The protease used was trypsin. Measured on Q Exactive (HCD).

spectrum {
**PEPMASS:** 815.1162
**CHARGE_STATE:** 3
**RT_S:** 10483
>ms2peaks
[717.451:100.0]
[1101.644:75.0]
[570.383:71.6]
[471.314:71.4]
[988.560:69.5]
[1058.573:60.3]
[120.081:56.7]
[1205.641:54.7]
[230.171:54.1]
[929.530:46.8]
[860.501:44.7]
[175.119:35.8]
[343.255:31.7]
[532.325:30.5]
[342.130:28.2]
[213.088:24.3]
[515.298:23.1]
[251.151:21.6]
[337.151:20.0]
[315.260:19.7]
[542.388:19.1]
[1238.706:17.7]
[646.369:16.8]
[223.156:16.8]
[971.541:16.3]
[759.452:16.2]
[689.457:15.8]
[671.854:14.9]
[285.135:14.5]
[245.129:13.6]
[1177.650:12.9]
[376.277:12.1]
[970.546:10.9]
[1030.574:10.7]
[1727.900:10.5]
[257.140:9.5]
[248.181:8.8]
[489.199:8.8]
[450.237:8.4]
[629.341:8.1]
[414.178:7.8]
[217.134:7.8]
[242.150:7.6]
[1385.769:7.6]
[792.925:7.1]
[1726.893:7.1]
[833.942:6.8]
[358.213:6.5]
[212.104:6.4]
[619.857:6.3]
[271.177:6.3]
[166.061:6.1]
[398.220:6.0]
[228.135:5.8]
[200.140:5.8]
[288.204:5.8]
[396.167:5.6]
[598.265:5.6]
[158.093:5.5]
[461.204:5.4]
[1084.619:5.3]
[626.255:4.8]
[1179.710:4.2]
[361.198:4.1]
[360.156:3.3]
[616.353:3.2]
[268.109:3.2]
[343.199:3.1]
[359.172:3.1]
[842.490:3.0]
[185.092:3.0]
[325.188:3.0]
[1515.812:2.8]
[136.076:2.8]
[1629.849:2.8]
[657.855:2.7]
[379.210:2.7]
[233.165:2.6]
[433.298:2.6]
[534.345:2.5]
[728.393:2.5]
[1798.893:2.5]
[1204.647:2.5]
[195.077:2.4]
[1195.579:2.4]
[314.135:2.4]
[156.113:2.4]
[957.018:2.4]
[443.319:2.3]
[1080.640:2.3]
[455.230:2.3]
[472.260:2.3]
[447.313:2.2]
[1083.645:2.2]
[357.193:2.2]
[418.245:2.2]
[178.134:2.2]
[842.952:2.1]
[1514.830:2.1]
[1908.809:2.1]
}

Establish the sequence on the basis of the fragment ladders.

Precursor m/z 815.1162 at 3+ works out to 2442.327 Da neutral mass.

y series, read from the C-terminus, starting from water plus a proton (19.018):
y1 175.119: +156.101 = R
y2 288.204: +113.085 = L/I
y4 532.325: +244.121 = a gap that could be F + P, or L/I + M
y5 646.369: +114.044 = N
y6 759.452: +113.083 = L/I
y7 860.501: +101.049 = T
y8 988.560: +128.059 = Q
y9 1101.644: +113.084 = L/I
y10 1238.706: +137.062 = H
y11 1385.769: +147.063 = F
y13 1629.849: +244.080 = a gap that could be D + E, or M(+15.99) + P
y14 1726.893: +97.044 = P
What remains between the final y ion and the whole peptide (MH+)? 716.44 = a gap of unknown composition

Take a proton (1.007) as the start and read the b series from the N-terminus:
b1 343.255: +342.248 = L/I with the terminal +229.16
b2 471.314: +128.059 = Q
b3 570.383: +99.069 = V
b4 717.451: +147.068 = F
b6 929.530: +212.079 = a gap that could be D + P
b7 1058.573: +129.043 = E
b8 1205.641: +147.068 = F

Joining the ladders at b 929.530 and y 1629.849: 115.04 = D

From these steps alone: (tmt)-LQVFPDEFHLQTLN[gap 244.121]LR. Read L as L or I.

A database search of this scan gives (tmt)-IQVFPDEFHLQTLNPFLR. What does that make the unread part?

PF weighs 244.121, for the gap of 244.121.
The peptide's calculated mass is 2442.326 Da.

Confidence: very strong, 99%
Marked peaks: imm. F 120.081, y1-NH3 158.093, y1 175.119, int(PD-CO) 185.092, int(QV-CO) 200.140, int(NP) 212.104, int(PD) 213.088, int(FP-CO) 217.134, int(HL-CO) 223.156, int(QV) 228.135, intact tag 230.171, int(LQ) 242.150, int(FP) 245.129, int(HL) 251.151, int(FH-CO) 257.140, y2-NH3 271.177, int(FH) 285.135, y2 288.204, a1 315.260, int(LNP) 325.188, int(PDE) 342.130, int(LQT) 343.199, b1 343.255, int(PFL) 358.213, int(NPF) 359.172, int(FPD) 360.156, int(HLQ) 379.210, int(EFH-H2O) 396.167, int(FHL) 398.220, int(EFH) 414.178, y3-NH3 418.245, a2 443.319, b2 471.314, int(QVFP) 472.260, int(FPDE) 489.199, y4-NH3 515.298, y4 532.325, a3 542.388, b3 570.383, y10^2+ 619.857, int(PDEFH) 626.255, y5-NH3 629.341, y5 646.369, b9^2+ 671.854, a4 689.457, b4 717.451, b10^2+ 728.393, y6 759.452, b12-H2O^2+ 833.942, y7-H2O 842.490, b12^2+ 842.952, y7 860.501, b6 929.530, y8-H2O 970.546, y8-NH3 971.541, y8 988.560, a7 1030.574, b7 1058.573, y9-NH3 1084.619, y9 1101.644, a8 1177.650, b8 1205.641, y10 1238.706, y11 1385.769, y13 1629.849, y14 1726.893, y14 13C 1727.900